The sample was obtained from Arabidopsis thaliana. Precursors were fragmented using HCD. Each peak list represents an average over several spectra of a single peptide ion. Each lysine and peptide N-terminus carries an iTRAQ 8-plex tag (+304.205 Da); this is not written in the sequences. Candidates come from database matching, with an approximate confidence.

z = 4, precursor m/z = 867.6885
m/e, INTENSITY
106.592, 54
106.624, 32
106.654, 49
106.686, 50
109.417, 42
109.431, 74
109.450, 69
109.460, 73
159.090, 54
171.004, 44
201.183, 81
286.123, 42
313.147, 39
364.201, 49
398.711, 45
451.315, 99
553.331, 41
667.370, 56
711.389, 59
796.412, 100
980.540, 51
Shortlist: {"TFNEALDTTQTVIWN(deam)GPMGVFEMEK": "75%", "TFNEALDTTQ(deam)TVIWNGPMGVFEMEK": "15%"}
Protein: Phosphoglycerate kinase 1, chloroplastic (PGK1, Q9LD57)
Annotation (best match): y1 +K 451.315; y3 +ME 711.389; b2 +TF 553.331; b3 +N 667.370; b4 +E 796.412; b6 +AL 980.540; internal-GPM 286.123; immonium W 159.090